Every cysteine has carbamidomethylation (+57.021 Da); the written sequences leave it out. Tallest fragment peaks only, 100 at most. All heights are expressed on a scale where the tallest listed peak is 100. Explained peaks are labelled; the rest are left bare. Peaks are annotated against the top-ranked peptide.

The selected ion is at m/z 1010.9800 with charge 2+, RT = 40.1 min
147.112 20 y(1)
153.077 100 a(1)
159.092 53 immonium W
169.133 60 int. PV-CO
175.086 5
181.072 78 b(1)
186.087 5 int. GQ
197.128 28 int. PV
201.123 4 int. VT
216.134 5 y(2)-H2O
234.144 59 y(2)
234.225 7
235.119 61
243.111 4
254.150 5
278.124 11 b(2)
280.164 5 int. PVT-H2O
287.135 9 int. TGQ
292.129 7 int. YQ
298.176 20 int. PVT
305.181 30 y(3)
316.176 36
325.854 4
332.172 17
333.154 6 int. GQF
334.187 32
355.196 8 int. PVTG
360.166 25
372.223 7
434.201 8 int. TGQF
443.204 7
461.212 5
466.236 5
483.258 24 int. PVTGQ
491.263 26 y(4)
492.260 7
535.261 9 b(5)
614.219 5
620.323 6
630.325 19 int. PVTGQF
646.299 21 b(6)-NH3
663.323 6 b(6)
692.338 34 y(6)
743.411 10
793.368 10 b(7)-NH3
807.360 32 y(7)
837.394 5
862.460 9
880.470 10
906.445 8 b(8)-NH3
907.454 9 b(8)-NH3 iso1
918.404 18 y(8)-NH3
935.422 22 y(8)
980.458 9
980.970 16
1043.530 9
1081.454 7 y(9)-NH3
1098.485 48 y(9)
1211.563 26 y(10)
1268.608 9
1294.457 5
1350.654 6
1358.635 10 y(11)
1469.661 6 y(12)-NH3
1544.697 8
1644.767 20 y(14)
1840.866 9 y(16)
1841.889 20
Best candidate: (carb)-HPVTGQFLYQDSNWASK [high]
Modifications: carbamylation on the N-terminus
Elemental formula: C91H129N25O28
Calculated mass: 2019.9439 Da
Precursor error: +0.8 ppm
Intensity explained: 71%
Backbone bonds with an ion: 14 of 16
Measured neutral mass: 2019.945 Da
Stretches of unproven order: T4-G5, S12-N13

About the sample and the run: The biological material was derived from Homo sapiens. Sample details: material: lung tissue; clinical group: lung squamous cell carcinoma tumor; method: label-free LC-MS/MS, Q Exactive, basic reversed-phase fractionation; fraction: bRPLC fraction 01. The enzyme used for digestion was trypsin. MS/MS fragmentation: HCD.